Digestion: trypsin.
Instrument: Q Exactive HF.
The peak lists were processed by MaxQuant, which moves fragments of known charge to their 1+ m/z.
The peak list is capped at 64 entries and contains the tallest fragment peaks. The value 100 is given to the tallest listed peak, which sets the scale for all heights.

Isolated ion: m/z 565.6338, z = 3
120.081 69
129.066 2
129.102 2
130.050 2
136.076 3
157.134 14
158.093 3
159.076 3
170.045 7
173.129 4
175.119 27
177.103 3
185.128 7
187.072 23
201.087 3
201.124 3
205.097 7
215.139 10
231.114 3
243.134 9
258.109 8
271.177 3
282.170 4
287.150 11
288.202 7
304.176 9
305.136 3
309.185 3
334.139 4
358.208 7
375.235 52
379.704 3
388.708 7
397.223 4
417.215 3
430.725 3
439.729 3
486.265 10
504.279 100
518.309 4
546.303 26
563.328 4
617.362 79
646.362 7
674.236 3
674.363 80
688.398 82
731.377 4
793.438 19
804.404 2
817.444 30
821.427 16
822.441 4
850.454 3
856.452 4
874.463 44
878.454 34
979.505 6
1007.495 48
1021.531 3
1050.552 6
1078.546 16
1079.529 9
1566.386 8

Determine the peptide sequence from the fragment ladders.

For precursor m/z 565.6338 and charge 3+: neutral mass 1693.880 Da.

y series, read from the C-terminus, beginning at water plus a proton (19.018):
y1 175.119: +156.101 = R
y2 288.202: +113.083 = L/I
y3 375.235: +87.033 = S
y4 504.279: +129.044 = E
y5 617.362: +113.083 = L/I
y6 688.398: +71.036 = A
y7 817.444: +129.046 = E
y8 874.463: +57.019 = G
y9 1021.531: +147.068 = F
The whole peptide (MH+) lies 673.36 above the last y ion, matching an unassigned stretch

b ions: N-terminus first, starting mass one proton (1.007):
b2 304.176: +303.169 = a gap, perhaps F + R
b4 546.303: +242.127 = a gap, perhaps E + L/I, or K + N
b5 674.363: +128.060 = Q
b6 821.427: +147.064 = F
b7 878.454: +57.027 = G
b8 1007.495: +129.041 = E

These singly charged ions give only part of the sequence: [gap 303.169][gap 242.127]QFGEALESLR. Leu and Ile weigh the same, so both are written L.

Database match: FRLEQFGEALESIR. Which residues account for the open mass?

- FR: calculated 303.170, observed 303.169
- LE: calculated 242.127, observed 242.127
The peptide's calculated mass is 1693.879 Da.

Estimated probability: 99%
Identified fragments: 120.081: immonium F; 157.134: int(AL-CO); 158.093: y1-NH3; 159.076: int(GE-CO); 173.129: int(SI-CO); 175.119: y1; 177.103: int(FG-CO); 185.128: int(AL); 187.072: int(GE); 201.087: int(EA); 201.124: int(SI); 205.097: int(FG); 215.139: int(LE-CO); 243.134: int(LE); 258.109: int(EQ); 271.177: y2-NH3; 287.150: b2-NH3; 288.202: y2; 304.176: b2; 309.185: y5^2; 334.139: int(FGE); 358.208: y3-NH3; 375.235: y3; 430.725: b7-H2O^2; 439.729: b7^2; 486.265: y4-H2O; 504.279: y4; 518.309: a4; 546.303: b4; 617.362: y5; 674.363: b5; 688.398: y6; 793.438: a6; 804.404: b6-NH3; 817.444: y7; 821.427: b6; 850.454: a7; 856.452: y8-H2O; 874.463: y8; 878.454: b7; 979.505: a8; 1007.495: b8; 1021.531: y9